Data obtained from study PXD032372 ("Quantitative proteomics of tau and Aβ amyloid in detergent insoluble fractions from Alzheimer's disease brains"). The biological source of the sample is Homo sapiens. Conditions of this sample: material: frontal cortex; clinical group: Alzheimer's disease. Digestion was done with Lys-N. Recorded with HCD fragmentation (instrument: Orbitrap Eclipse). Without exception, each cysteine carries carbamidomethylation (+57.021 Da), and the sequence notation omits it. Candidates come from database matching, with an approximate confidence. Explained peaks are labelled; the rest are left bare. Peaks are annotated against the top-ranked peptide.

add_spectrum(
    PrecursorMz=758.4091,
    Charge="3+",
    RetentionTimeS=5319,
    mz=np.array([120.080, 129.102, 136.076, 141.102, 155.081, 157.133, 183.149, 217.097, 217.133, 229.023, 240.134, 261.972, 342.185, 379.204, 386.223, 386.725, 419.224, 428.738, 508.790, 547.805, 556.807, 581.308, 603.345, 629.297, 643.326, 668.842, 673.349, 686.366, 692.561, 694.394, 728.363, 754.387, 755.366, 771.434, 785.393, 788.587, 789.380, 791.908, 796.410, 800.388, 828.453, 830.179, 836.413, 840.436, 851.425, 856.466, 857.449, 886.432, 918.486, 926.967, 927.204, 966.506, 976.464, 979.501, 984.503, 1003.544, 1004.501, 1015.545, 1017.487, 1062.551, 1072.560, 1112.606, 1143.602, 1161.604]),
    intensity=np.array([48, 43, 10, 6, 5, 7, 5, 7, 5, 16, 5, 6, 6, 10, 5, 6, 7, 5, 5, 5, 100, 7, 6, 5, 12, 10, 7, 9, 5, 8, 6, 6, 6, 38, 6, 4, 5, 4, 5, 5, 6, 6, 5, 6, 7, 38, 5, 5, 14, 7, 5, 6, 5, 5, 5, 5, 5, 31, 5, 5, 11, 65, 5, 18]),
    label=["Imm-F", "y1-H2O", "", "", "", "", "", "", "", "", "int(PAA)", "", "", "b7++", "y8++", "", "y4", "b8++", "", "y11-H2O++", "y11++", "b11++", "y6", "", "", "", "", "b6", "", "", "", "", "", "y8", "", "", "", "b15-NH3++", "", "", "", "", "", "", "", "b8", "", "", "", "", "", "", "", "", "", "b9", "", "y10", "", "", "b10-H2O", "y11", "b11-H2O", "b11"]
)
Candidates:
- KINCVAAVFSAPPFPAAIGSQK, fairly high, 90%
Modifications: only the fixed ones; Molecular formula: C104H165N27O28S; Precursor error: +0.7 ppm; Explained intensity: 63%; Backbone bonds with an ion: 9 of 21; Protein: PH and SEC7 domain-containing protein 3 (PSD3, Q9NYI0); Position in protein: 892-913; Taxon: Homo sapiens; Observed mass: 2272.205 Da